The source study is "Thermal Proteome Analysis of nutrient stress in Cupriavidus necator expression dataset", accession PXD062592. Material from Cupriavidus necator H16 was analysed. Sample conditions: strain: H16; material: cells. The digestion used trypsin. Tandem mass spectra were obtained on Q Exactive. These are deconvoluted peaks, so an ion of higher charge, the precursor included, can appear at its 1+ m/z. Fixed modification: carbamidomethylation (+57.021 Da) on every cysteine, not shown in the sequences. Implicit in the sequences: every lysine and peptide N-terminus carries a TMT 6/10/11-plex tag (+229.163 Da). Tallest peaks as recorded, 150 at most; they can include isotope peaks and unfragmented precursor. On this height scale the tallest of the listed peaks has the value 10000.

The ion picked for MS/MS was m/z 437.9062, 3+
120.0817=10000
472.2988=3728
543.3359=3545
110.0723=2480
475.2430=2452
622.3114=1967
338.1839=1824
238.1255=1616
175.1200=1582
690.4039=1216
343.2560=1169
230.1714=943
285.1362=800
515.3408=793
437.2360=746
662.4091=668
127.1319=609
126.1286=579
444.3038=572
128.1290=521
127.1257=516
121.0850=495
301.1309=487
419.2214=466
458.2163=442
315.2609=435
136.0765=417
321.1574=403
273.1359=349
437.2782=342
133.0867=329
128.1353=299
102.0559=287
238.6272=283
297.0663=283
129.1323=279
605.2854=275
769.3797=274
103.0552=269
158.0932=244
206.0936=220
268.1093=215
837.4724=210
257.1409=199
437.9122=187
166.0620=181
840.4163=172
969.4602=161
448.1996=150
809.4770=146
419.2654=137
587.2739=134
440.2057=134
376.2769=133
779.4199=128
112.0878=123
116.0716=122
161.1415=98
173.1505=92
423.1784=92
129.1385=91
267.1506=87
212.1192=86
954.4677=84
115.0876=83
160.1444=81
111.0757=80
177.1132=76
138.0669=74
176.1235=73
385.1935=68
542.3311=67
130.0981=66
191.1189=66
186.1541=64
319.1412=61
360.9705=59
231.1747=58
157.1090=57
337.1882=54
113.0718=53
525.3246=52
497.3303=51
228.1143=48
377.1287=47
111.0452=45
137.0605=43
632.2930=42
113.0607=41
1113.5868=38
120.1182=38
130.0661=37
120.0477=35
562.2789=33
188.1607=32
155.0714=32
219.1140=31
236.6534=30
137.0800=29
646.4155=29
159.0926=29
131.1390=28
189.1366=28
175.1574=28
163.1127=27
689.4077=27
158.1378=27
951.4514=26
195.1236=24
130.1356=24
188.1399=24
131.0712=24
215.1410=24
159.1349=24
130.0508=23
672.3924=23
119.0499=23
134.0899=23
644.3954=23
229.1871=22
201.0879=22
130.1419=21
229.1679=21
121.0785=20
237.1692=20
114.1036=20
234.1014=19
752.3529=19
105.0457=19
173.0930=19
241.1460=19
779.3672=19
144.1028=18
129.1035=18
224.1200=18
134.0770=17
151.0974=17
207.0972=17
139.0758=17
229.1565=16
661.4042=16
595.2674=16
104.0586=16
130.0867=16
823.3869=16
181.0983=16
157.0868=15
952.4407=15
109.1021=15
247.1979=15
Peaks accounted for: {"175.1200": "y1 +R", "338.1839": "y2 +Y", "475.2430": "y3 +H", "238.1255": "y3²⁺", "622.3114": "y4 +F", "769.3797": "y5 +F", "385.1935": "y5²⁺", "840.4163": "y6 +A", "969.4602": "y7 +E", "343.2560": "b1 +L", "472.2988": "b2 +E", "543.3359": "b3 +A", "690.4039": "b4 +F", "837.4724": "b5 +F", "157.1090": "y1-H2O", "158.0932": "y1-NH3", "321.1574": "y2-NH3", "458.2163": "y3-NH3", "605.2854": "y4-NH3", "752.3529": "y5-NH3", "823.3869": "y6-NH3", "951.4514": "y7-H2O", "952.4407": "y7-NH3", "525.3246": "b3-H2O", "672.3924": "b4-H2O", "315.2609": "a1", "444.3038": "a2", "515.3408": "a3", "662.4091": "a4", "809.4770": "a5", "173.0930": "EA-CO internal", "191.1189": "AF-CO internal", "201.0879": "EA internal", "219.1140": "AF internal", "257.1409": "FH-CO internal", "273.1359": "HY-CO internal", "285.1362": "FH internal", "301.1309": "HY internal", "448.1996": "FHY internal", "595.2674": "FFHY internal", "102.0559": "E immonium", "110.0723": "H immonium", "112.0878": "R-NH3 immonium", "120.0817": "F immonium", "136.0765": "Y immonium", "230.1714": "intact tag", "126.1286": "tag reporter", "127.1257": "tag reporter", "127.1319": "tag reporter", "128.1290": "tag reporter", "128.1353": "tag reporter", "129.1323": "tag reporter", "129.1385": "tag reporter", "130.1356": "tag reporter", "130.1419": "tag reporter", "131.1390": "tag reporter", "111.0757": "H immonium+i", "121.0850": "F immonium+i", "137.0800": "Y immonium+i", "176.1235": "y1+i", "231.1747": "intact tag+i", "238.6272": "y3²⁺+i"}
Match: LEAFFHYR
Estimated confidence: secure, 99%
Other contenders: -
Elemental formula: C61[13C]4H91N14[15N]O14
Calculated monoisotopic mass: 1310.6974 Da
Precursor mass error: -0.5 ppm
Explained intensity: 87%
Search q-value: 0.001
Source protein: Oligoribonuclease (orn, Q0K883)
Taxon: Cupriavidus necator
Measured neutral mass: 1310.697 Da
Order not fixed by the main ion series: none